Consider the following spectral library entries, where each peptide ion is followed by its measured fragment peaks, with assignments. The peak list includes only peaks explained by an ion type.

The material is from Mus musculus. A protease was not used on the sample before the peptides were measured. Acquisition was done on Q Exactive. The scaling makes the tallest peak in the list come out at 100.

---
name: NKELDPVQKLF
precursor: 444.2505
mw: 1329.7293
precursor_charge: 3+
mz_values: [600.297, 120.081, 731.447, 485.271, 518.300, 535.324, 370.244, 166.086, 517.313, 697.349, 372.187, 582.285, 407.266, 226.118, 566.365, 325.186, 583.275, 453.284, 469.312, 102.055, 468.244, 634.393, 354.176, 279.170]
intensity_values: [100.0, 60.1, 51.9, 39.0, 34.8, 34.7, 33.3, 26.2, 23.4, 22.8, 20.6, 18.1, 15.3, 13.7, 11.6, 11.5, 11.1, 11.0, 10.5, 9.2, 9.1, 9.1, 7.7, 7.6]
label: ["b5", "F immonium", "y6", "b4", "y4-17", "y4", "QKL internal", "y1", "y4-18", "b6", "b3", "b5-18", "y3", "b2-17", "PVQKL internal", "PVQ internal", "b5-17", "PVQK internal", "VQKL internal", "E immonium", "b4-17", "y5", "b3-18", "y2"]
Match confidence: very high, 99%